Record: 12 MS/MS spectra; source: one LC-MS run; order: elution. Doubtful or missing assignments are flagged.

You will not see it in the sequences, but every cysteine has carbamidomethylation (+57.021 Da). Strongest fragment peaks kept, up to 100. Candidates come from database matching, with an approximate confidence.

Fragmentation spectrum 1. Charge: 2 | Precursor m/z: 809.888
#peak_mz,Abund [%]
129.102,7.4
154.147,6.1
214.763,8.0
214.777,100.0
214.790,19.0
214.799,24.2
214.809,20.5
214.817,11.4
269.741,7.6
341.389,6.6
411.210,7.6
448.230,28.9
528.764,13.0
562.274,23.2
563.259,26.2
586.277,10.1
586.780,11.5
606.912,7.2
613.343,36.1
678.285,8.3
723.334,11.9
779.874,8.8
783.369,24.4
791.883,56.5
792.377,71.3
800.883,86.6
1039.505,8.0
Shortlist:
1. FSGRN(+0.98)DRGDQVPNR | 80%
Annotation:
448.23	b4+
528.76	y9++
563.26	b5+
586.28	y10++
586.78	y10++ M+1
613.34	y5+
678.29	b6+
800.88	precursor-H2O++

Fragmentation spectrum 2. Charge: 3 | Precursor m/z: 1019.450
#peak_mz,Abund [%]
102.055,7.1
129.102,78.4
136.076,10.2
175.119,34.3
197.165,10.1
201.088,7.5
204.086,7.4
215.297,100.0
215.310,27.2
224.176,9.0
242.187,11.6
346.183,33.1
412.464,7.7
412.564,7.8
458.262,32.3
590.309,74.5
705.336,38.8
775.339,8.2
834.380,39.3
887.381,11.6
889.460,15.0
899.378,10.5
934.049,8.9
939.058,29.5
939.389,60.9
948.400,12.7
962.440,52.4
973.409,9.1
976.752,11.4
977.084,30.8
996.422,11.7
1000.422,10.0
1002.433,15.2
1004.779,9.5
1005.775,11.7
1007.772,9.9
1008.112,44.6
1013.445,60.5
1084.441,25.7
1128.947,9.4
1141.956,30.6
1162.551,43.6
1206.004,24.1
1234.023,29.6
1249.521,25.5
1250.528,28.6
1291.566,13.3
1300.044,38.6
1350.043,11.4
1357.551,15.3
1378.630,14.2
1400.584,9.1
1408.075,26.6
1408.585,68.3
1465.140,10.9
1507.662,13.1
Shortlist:
1. KLTDTSKDEENHEESESLQEDMLGNR plus a sodium ion in place of a proton (+21.982 Da), site not determined | 90%
Annotation:
102.06	immonium E
175.12	y1+
224.18	b2-H2O+
242.19	b2+
346.18	y3+
458.26	b4+
590.31	y5+
705.34	y6+
775.34	b13++
834.38	y7+
887.38	y15++
889.46	b8+
939.06	y24+++
939.39	b16-NH3++
962.44	y8+
976.75	y25+++
977.08	y25+++ M+1
1000.42	y17-NH3++
1013.45	precursor-H2O+++
1084.44	y18++
1141.96	y19++
1162.55	y10+
1206.00	y20++
1234.02	b21++
1249.52	y21++
1300.04	y22++
1357.55	y23++
1378.63	y12+
1408.08	y24++
1408.59	y24++ M+1
1507.66	y13+

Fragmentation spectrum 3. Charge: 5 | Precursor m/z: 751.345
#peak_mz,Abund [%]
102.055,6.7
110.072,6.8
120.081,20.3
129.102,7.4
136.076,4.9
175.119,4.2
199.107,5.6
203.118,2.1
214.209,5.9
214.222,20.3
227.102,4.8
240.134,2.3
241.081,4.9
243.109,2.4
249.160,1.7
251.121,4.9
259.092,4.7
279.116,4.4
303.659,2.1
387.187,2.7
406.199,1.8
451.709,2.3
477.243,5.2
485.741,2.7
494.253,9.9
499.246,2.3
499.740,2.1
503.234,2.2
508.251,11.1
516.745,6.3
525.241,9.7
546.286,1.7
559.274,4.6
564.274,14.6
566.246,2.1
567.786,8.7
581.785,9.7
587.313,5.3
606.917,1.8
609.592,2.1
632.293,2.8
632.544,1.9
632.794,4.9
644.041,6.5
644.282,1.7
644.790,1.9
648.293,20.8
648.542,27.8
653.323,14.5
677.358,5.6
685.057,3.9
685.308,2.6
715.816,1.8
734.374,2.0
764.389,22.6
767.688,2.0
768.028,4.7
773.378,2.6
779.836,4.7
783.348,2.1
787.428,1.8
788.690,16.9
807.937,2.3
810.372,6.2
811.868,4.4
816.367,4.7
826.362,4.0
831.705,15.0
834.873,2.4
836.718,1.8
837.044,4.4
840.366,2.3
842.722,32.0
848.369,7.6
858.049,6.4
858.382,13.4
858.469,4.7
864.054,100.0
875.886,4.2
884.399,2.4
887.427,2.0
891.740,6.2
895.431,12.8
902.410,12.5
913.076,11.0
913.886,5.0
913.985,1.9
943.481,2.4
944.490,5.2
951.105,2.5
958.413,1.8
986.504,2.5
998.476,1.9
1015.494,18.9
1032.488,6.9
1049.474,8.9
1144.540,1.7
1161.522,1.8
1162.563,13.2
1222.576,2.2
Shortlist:
1. KEKEEEELFPESERPEM(+15.99)LSEQEHMSISGSSAR isolated at M+1 | 40%
2. KEKEEEELFPESERPEM(+15.99)LSEQ(+0.98)EHMSISGSSAR | 35%
3. KEKEEEELFPESER(+0.98)PEM(+15.99)LSEQEHMSISGSSAR | 10%
Annotation (best match):
102.06	immonium E
110.07	immonium H
120.08	immonium F
175.12	y1+
199.11	int PE-CO
227.10	int PE
240.13	b2-H2O+
241.08	int EE-H2O
259.09	int EE
387.19	b6++
451.71	b7++
477.24	y5+
499.25	b8-H2O++
499.74	b8-NH3++
508.25	b8++
516.75	y10++
564.27	y6+
581.79	b9++
677.36	y7+
764.39	y8+
788.69	y21+++
831.71	y22+++
864.05	y23+++
884.40	b7-H2O+
895.43	y9+
902.41	b7+
913.08	y24+++
998.48	b8-NH3+
1015.49	b8+
1032.49	y10+
1161.52	y11+
1162.56	b9+

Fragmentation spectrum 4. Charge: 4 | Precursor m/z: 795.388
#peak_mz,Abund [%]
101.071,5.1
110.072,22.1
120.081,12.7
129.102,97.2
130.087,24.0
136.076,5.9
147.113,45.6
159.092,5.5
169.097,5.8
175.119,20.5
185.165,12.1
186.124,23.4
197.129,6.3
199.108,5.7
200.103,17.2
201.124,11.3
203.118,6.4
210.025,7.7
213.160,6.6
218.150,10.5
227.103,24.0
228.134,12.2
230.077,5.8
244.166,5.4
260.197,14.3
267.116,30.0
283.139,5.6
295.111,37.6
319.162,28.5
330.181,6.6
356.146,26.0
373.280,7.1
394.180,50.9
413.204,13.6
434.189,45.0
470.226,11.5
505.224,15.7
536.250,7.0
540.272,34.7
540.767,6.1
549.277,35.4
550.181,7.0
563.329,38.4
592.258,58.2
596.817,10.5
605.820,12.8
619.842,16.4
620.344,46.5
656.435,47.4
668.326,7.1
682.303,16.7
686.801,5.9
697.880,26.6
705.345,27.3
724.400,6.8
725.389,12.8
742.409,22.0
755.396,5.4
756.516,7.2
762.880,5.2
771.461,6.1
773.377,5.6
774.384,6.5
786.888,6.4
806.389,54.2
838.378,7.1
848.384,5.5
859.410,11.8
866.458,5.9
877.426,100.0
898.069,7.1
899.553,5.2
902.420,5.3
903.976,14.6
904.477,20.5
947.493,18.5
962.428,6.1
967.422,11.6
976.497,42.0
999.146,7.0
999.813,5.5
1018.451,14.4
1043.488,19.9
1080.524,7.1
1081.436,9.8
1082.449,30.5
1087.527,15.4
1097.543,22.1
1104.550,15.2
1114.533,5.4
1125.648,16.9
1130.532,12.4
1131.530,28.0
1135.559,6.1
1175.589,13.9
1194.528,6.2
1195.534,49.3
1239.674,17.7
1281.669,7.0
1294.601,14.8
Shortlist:
1. GKDEAM(+31.99)AIGGHWSPSLDGPDPEKDPSVLIK | 40%
Annotation:
110.07	immonium H
129.10	y1-H2O+
130.09	y1-NH3+
147.11	y1+
159.09	immonium W
169.10	b2-NH3+
186.12	b2+
228.13	int IGG
260.20	y2+
283.14	b3-H2O+
373.28	y3+
413.20	int PSLD
470.23	int DPEK
563.33	y10++
656.44	y6+
682.30	int PDPEKD
686.80	b13++
697.88	y13++
755.40	y14++
771.46	y7+
848.38	b8+
899.55	y8+
903.98	y17++
904.48	y17++ M+1
947.49	y18++
962.43	b10+
1018.45	b20-H2O++
1082.45	b11-NH3+
1125.65	y10+
1195.53	b23-H2O++

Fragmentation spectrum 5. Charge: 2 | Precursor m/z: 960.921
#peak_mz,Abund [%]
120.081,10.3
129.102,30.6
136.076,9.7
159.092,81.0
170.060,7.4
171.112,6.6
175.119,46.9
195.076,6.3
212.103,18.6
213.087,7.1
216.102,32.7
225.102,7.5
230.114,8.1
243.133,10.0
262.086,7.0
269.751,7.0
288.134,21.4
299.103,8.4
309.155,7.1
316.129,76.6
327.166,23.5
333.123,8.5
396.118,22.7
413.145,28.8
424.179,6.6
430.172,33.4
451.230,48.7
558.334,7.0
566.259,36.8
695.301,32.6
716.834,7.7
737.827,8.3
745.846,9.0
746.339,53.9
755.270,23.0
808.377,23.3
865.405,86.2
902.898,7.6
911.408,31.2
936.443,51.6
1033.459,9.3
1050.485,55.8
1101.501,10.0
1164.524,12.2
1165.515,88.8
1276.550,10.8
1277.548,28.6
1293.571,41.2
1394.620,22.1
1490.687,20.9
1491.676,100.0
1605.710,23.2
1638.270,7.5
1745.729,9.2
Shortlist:
1. WENPTQN(+0.98)NAGLEDFER | 95%
Molecular formula: C82H117N23O31
Theoretical neutral mass: 1919.8286 Da
Explained intensity: 76%
Order taken from the database: W1-E2, F14-E15
Annotation:
120.08	immonium F
159.09	immonium W
171.11	int GL
175.12	y1+
212.10	int NP
230.11	int TQ
243.13	int LE
288.13	a2+
309.16	int PTQ-H2O
316.13	b2+
327.17	int PTQ
413.15	b3-NH3+
430.17	b3+
451.23	y3+
566.26	y4+
695.30	y5+
737.83	y13-NH3++
746.34	y13++
808.38	y6+
865.41	y7+
936.44	y8+
1033.46	y9-NH3+
1050.49	y9+
1165.52	y10+
1276.55	y11-NH3+
1293.57	y11+
1394.62	y12+
1491.68	y13+
1605.71	y14+

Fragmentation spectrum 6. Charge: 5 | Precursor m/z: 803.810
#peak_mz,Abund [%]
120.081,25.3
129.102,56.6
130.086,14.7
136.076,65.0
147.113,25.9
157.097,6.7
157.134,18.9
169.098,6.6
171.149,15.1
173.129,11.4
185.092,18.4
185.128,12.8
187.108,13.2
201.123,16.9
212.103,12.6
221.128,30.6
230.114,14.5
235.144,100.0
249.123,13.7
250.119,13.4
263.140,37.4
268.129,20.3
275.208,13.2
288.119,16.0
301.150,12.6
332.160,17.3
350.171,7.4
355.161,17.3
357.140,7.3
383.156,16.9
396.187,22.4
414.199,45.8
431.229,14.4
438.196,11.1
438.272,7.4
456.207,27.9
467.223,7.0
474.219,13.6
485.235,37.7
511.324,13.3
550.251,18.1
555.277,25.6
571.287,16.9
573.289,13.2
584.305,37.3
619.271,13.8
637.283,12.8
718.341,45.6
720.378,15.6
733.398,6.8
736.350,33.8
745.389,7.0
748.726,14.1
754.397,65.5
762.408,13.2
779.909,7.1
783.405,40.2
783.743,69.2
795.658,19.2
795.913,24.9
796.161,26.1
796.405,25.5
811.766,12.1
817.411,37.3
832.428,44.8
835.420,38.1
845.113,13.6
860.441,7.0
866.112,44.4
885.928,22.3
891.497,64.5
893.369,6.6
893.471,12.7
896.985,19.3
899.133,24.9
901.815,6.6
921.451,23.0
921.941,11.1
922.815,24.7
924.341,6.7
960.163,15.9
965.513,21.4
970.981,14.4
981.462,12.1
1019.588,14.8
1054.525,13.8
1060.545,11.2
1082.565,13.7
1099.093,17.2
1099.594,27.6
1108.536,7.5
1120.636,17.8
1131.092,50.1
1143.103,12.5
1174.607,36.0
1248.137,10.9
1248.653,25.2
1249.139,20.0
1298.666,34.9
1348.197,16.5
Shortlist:
1. YVSAESVVPSTQAVTFSPSFHNQAIM(+15.99)VTKPVQEYKK isolated at M+1 | 85%
2. YVSAESVVPSTQ(+0.98)AVTFSPSFHNQAIM(+15.99)VTKPVQEYKK | 15%
Molecular formula: C181H281N45O56S
Theoretical neutral mass: 4013.0245 Da
Explained intensity: 71%
Order taken from the database: Y1-V2, A4-E5, P9-Q12, S19-F20, N22-V27, P30-E33
Annotation (best match):
120.08	immonium F
129.10	y1-H2O+
130.09	y1-NH3+
136.08	immonium Y
147.11	y1+
157.10	int PS-CO
157.13	int AI-CO
169.10	int VS-H2O
173.13	int VT-CO
185.09	int PS
185.13	int AI
187.11	int VS
201.12	int VT
212.10	int TQ-H2O
221.13	int TF-CO
230.11	int TQ
235.14	a2+
249.12	int TF
263.14	b2+
275.21	y2+
288.12	int SAE
301.15	int TQA
332.16	b3-H2O+
350.17	b3+
414.20	int PSTQ
438.27	y3+
485.24	int PSTQA
550.25	b5+
584.31	int PSTQAV
619.27	b6-H2O+
637.28	b6+
718.34	b7-H2O+
736.35	b7+
745.39	int PVQEYK
754.40	y19+++
783.41	y20+++
783.74	y20+++ M+1
817.41	b8-H2O+
832.43	y21+++
835.42	b8+
866.11	y22+++
891.50	y7+
896.99	y15++
899.13	y23+++
922.82	y24+++
965.51	y16++
1019.59	y8+
1060.55	y28+++
1082.57	y18++
1099.09	y19-CH4SO++
1099.59	y19-CH4SO++ M+1
1120.64	y9+
1131.09	y19++
1174.61	y20++
1248.14	y21++
1298.67	y22++
1348.20	y23++

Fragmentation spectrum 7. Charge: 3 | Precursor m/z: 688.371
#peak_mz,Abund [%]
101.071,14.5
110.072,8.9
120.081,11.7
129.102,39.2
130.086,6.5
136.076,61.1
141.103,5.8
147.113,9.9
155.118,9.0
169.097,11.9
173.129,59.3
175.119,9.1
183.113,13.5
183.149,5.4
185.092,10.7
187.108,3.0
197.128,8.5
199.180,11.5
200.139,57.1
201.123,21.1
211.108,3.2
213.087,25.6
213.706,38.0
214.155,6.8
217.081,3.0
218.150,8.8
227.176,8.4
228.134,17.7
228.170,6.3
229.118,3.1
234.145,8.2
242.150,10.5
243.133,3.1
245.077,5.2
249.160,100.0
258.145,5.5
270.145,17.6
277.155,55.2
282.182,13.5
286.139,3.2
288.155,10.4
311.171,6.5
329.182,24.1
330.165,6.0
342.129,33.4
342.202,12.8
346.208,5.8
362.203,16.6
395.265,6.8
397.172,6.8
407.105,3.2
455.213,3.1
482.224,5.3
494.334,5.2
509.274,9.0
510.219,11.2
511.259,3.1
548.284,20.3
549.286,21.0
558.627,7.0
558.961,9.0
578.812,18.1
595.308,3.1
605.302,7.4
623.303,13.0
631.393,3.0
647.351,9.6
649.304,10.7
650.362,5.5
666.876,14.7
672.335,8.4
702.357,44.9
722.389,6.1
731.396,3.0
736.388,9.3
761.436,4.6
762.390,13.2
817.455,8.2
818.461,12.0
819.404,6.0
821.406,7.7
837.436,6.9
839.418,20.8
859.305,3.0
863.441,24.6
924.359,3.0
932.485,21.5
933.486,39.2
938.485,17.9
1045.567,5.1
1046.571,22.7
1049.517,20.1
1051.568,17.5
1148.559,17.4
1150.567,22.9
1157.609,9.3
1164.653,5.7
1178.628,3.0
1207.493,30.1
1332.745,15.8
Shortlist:
1. YILPDEPAIIVHPNW(+15.99)AAK | 65%
Annotation:
110.07	immonium H
129.10	y1-H2O+
130.09	y1-NH3+
136.08	immonium Y
147.11	y1+
200.14	y2-H2O+
201.12	y2-NH3+
218.15	y2+
249.16	a2+
277.16	b2+
282.18	int PAI
342.13	int PDE
395.27	int PAII
455.21	int LPDE
494.33	int PAIIV
510.22	int PDEPA
558.63	y15+++
558.96	y15+++ M+1
605.30	y5+
623.30	int PDEPAI
631.39	int PAIIVH
666.88	y12++
702.36	y6+
722.39	y13-H2O++
731.40	y13++
837.44	y15++
839.42	y7+
938.49	y8+
1051.57	y9+
1164.65	y10+
1332.75	y12+

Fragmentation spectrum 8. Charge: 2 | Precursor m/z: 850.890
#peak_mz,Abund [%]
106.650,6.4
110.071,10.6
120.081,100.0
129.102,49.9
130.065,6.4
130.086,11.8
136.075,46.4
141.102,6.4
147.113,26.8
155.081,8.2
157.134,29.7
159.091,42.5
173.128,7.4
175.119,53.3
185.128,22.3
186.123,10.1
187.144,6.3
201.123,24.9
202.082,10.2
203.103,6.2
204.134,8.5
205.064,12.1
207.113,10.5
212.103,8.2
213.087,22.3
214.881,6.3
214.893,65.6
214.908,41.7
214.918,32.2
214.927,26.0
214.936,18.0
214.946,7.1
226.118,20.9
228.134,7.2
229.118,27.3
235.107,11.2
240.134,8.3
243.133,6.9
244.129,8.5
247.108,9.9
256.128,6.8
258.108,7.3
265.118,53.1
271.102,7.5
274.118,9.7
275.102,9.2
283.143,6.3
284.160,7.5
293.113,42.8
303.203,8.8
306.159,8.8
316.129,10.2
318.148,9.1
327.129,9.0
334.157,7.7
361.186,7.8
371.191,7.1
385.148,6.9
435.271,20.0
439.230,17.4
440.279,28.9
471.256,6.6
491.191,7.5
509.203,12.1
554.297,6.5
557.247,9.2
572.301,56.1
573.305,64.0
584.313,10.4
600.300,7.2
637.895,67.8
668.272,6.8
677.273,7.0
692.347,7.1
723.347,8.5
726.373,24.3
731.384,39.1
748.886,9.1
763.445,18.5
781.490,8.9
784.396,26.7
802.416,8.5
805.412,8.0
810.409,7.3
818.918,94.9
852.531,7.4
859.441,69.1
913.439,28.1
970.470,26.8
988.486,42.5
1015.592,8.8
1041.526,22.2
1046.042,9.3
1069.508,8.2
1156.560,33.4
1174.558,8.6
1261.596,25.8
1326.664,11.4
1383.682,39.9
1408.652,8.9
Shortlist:
1. EYFSWEGAFQH(+15.99)VGK | 75%
Annotation:
110.07	immonium H
120.08	immonium F
129.10	y1-H2O+
130.09	y1-NH3+
136.08	immonium Y
147.11	y1+
159.09	immonium W
186.12	y2-H2O+
204.13	y2+
258.11	int EGA
265.12	a2+
275.10	b2-H2O+
293.11	b2+
303.20	y3+
439.23	y4-NH3+
509.20	b4-H2O+
584.31	y5+
731.38	y6+
802.42	y7+
859.44	y8+
970.47	y9-H2O+
988.49	y9+
1156.56	y10-H2O+
1174.56	y10+
1261.60	y11+
1408.65	y12+

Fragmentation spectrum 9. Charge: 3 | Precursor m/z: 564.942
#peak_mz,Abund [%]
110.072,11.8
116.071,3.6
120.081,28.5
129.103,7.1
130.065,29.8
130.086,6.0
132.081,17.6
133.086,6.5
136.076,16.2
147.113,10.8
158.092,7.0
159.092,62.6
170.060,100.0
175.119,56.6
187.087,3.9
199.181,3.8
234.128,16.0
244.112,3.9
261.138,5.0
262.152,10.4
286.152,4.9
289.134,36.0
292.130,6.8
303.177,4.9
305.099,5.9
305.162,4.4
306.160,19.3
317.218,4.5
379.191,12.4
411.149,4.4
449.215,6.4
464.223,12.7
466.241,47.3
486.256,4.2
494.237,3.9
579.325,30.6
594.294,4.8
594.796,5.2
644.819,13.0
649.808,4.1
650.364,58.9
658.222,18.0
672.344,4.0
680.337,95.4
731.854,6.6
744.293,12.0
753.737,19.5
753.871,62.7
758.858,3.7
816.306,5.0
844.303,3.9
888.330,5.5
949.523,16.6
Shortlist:
1. WFATTDWIAIYQR with a sodium ion in place of a proton (+21.982 Da); the site is not settled | 90%
Annotation:
120.08	immonium F
136.08	immonium Y
158.09	y1-NH3+
159.09	immonium W
175.12	y1+
286.15	y2-NH3+
292.13	int YQ
303.18	y2+
306.16	a2+
411.15	int ATTD(+21.98)
449.22	y3-NH3+
466.24	y3+
579.33	y4+
594.29	y9++
594.80	y9++ M+1
644.82	y10++
650.36	y5+
680.34	y11++
744.29	b6+
753.87	y12++
949.52	y7+

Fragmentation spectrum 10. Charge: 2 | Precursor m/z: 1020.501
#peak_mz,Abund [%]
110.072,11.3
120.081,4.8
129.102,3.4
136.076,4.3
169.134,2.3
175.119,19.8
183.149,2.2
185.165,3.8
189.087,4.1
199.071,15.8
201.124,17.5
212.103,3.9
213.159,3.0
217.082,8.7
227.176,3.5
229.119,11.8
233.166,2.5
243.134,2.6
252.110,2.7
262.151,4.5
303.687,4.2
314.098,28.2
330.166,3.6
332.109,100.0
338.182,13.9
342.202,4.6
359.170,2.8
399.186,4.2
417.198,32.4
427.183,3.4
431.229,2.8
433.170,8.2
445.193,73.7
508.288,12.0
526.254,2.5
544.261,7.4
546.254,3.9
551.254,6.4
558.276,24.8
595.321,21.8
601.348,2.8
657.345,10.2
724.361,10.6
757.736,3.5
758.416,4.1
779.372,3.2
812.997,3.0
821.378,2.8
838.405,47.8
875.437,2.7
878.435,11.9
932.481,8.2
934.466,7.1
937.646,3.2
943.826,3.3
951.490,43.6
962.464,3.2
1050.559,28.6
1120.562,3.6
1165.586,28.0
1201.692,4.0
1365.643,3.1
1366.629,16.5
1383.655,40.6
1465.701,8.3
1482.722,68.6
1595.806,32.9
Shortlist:
1. DTDIIVW(+31.99)DVINESGLYR | 90%
Molecular formula: C90H138N22O32
Theoretical neutral mass: 2038.9848 Da
Explained intensity: 86%
Order taken from the database: D1-T2, G14-L15
Annotation:
136.08	immonium Y
175.12	y1+
185.17	int IV-CO
189.09	a2+
199.07	b2-H2O+
201.12	int DI-CO
213.16	int IV
217.08	b2+
227.18	int II
229.12	int DI
314.10	b3-H2O+
330.17	int TDI
332.11	b3+
338.18	y2+
342.20	int DII
417.20	a4+
427.18	b4-H2O+
431.23	int IVW(+31.99)
433.17	int VW(+31.99)D
445.19	b4+
508.29	y4+
546.25	int IVW(+31.99)D
558.28	b5+
595.32	y5+
657.35	b6+
724.36	y6+
821.38	y7-NH3+
838.41	y7+
934.47	y8-NH3+
951.49	y8+
1050.56	y9+
1165.59	y10+
1365.64	y11-H2O+
1366.63	y11-NH3+
1383.66	y11+
1465.70	y12-NH3+
1482.72	y12+
1595.81	y13+

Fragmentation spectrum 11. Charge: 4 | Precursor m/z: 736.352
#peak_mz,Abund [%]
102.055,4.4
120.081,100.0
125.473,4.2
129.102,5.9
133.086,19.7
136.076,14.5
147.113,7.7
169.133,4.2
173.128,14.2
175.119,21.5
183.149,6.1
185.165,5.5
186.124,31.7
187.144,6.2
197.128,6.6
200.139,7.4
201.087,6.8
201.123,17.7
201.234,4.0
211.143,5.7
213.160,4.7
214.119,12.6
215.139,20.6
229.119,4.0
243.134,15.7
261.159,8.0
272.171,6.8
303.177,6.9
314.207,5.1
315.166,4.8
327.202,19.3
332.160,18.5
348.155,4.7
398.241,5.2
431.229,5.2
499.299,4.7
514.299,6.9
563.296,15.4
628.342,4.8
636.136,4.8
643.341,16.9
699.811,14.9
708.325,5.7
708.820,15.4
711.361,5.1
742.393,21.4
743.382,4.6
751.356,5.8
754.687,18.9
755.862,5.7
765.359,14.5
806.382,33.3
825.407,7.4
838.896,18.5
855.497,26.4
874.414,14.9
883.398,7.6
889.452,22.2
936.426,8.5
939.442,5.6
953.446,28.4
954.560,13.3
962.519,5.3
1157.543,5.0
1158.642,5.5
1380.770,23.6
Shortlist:
1. LEDN(+0.98)KEHSFEVSLFAELFNEM(+15.99)LQR | 75%
Annotation:
102.06	immonium E
120.08	immonium F
175.12	y1+
215.14	a2+
243.13	b2+
303.18	y2+
348.16	int FAE
499.30	y4-CH4SO+
563.30	y4+
628.34	y5-CH4SO+
699.81	b12-H2O++
708.82	b12++
765.36	b13++
806.38	y6+
838.90	b14++
874.41	b15++
889.45	y7-CH4SO+
936.43	y7-NH3+
953.45	y7+

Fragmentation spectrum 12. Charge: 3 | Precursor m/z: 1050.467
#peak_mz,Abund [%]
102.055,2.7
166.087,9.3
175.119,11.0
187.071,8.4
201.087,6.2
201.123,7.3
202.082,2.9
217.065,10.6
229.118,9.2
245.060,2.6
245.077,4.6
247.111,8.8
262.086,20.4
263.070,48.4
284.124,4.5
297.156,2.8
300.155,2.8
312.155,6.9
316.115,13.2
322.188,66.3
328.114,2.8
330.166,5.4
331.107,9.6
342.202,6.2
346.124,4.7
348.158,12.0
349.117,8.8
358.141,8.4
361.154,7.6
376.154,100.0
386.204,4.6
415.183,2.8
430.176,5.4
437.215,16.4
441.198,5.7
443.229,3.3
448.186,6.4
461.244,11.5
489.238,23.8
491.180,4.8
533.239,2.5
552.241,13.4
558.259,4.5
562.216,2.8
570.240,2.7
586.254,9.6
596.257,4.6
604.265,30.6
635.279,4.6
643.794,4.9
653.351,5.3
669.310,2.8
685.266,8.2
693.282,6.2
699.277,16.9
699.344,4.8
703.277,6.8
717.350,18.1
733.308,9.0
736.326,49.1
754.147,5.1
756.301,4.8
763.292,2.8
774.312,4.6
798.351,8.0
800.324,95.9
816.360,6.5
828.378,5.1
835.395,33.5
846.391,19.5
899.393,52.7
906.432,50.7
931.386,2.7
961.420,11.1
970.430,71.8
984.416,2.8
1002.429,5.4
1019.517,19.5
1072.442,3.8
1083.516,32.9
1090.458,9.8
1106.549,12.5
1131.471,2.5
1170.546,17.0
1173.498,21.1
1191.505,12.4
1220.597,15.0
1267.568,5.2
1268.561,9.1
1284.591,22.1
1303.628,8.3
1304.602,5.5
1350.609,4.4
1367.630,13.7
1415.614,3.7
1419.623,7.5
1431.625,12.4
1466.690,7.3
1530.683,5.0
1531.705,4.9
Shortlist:
1. M(+15.99)DLIDLEDETIDAEVM(+31.99)NSLAVTMDDFR | 70%
2. M(+15.99)DLIDLEDETIDAEVMNSLAVTM(+31.99)DDFR | 15%
Annotation (best match):
102.06	immonium E
175.12	y1+
245.06	b2-H2O+
263.07	b2+
300.16	int IDA
312.16	b3-CH4SO+
316.12	int DAE
322.19	y2+
328.11	int DET-H2O
330.17	int TID
342.20	int DLI
346.12	int DET
348.16	a3+
358.14	b3-H2O+
376.15	b3+
386.20	int NSLA
415.18	int DAEV
437.22	y3+
461.24	a4+
489.24	b4+
552.24	y4+
586.25	b5-H2O+
604.27	b5+
653.35	b6-CH4SO+
699.34	b6-H2O+
717.35	b6+
828.38	b7-H2O+
846.39	b7+
961.42	b8+
1072.44	b9-H2O+
1090.46	b9+
1173.50	b10-H2O+
1191.51	b10+
1304.60	b11+
1419.62	b12+
1431.63	y12+
1530.68	y13+

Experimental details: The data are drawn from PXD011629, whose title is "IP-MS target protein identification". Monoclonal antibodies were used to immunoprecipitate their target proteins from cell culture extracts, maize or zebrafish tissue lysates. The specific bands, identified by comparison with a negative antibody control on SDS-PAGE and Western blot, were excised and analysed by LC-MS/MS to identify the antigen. Recorded for this sample: material: SDS-PAGE gel band of immunoprecipitate; treatment: immunoprecipitation with monoclonal antibody; extract: antibody pull-down, in-gel digest. Cleaved with trypsin. MS/MS fragmentation: HCD.